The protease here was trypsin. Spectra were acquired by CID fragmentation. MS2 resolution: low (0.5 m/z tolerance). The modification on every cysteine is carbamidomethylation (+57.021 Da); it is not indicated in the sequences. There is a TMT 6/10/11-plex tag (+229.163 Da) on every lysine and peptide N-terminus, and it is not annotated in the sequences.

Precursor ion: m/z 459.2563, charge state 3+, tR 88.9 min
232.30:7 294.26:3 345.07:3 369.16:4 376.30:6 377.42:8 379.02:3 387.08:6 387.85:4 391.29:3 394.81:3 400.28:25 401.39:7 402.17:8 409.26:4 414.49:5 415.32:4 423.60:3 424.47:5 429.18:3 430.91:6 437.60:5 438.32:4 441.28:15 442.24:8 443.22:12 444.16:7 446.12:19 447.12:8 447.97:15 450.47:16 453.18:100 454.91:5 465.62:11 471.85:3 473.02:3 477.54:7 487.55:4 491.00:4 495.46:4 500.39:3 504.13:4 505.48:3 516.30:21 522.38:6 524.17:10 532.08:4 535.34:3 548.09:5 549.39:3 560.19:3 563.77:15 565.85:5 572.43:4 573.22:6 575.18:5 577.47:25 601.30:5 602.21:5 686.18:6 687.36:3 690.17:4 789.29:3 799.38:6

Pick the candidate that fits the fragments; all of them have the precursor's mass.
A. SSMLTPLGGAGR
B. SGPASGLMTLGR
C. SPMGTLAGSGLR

B, that is, SGPASGLMTLGR. b and y ions with a match: 2 for A, 8 for B and 5 for C.

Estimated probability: 99%
Fragment matches:
232.30 → y2
446.12 → y4
577.47 → y5
453.18 → y9++
400.28 → b7++
465.62 → b8++
516.30 → b9++
443.22 → a3
447.12 → y4 13C